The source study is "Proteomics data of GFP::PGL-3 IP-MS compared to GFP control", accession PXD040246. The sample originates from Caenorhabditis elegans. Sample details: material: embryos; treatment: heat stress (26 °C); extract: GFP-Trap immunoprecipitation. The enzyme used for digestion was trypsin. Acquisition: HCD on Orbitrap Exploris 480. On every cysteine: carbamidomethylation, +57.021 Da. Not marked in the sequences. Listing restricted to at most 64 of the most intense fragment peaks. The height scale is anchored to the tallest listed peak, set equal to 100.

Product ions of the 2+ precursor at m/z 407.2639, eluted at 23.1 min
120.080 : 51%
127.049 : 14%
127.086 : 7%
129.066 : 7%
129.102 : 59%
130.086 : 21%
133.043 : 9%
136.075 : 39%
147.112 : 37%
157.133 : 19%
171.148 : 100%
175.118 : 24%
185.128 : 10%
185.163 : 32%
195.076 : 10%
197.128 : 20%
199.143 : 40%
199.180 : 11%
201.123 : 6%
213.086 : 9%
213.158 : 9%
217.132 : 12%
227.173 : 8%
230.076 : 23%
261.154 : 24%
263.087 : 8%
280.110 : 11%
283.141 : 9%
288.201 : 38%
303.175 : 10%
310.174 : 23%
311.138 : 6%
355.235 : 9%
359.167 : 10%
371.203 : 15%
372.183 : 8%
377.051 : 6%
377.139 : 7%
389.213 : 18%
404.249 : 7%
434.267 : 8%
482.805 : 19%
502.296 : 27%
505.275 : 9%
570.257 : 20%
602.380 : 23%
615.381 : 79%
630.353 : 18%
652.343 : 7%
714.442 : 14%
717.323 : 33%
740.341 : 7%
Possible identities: {"VVLLQNK": "very strong, 99%"}
Mods: none
Molecular formula: C37H68N10O10
Theoretical neutral mass: 812.5120 Da
Precursor error: +1.5 ppm
Intensity explained: 43%
Bond coverage: 6 of 6
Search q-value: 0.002
Taxon: Caenorhabditis elegans
Order not fixed by the main ion series: none
Labelled peaks:
129.102	y1-H2O
130.086	y1-NH3
147.112	y1
171.148	a2
199.143	b2
261.154	y2
355.235	internal LLQ
371.203	y3-H2O
372.183	y3-NH3
389.213	y3
502.296	y4
615.381	y5
714.442	y6